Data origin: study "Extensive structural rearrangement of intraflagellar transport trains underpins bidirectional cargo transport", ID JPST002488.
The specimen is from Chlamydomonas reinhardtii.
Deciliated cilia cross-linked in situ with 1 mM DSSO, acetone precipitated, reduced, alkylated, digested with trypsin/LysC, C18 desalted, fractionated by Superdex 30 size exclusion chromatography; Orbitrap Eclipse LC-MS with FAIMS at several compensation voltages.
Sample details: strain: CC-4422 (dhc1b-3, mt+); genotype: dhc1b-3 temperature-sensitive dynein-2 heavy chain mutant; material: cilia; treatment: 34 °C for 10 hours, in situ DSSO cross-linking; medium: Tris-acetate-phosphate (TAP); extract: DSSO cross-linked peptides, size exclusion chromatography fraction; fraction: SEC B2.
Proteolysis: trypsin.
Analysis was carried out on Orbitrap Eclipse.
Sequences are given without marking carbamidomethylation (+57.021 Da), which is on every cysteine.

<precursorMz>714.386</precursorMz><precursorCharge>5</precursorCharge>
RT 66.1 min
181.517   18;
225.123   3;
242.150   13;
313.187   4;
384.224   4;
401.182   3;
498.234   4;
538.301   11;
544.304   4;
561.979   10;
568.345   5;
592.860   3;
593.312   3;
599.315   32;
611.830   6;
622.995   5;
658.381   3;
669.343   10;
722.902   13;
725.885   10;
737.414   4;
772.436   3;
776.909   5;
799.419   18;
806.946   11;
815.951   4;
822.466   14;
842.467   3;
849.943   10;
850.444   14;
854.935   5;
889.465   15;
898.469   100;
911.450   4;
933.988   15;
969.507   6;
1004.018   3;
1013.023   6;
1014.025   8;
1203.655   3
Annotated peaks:
  611.830 y10^2
  669.343 y11^2
  725.885 y12^2
  799.419 y13^2
  849.943 y14^2
  898.469 y15^2
  599.315 y15^3
  933.988 y16^2
  622.995 y16^3
  969.507 y17^2
  1013.023 y18^2
  242.150 b2
  313.187 b3
  384.224 b4
  568.345 b6
  592.860 b12^2
  658.381 b13^2
  722.902 b14^2
  772.436 b15^2
  815.951 b16^2
  889.465 y15-H2O^2
  1004.018 y18-H2O^2
  225.123 b2-NH3
  806.946 b16-H2O^2
  842.467 b17-H2O^2
  850.444 y14^2+i
Top candidate: LQAAALGLPHLVMEVSAAPTFLDSYRENITALR [0.99]
Elemental formula: C160H259N43O47S
Theoretical neutral mass: 3566.8919 Da
Intensity explained: 77%
Cleavages seen: 16 of 32
Taxon: Chlamydomonas reinhardtii
Order not fixed by the main ion series: L1-Q2, A5-L6, G7-V12, S24-R33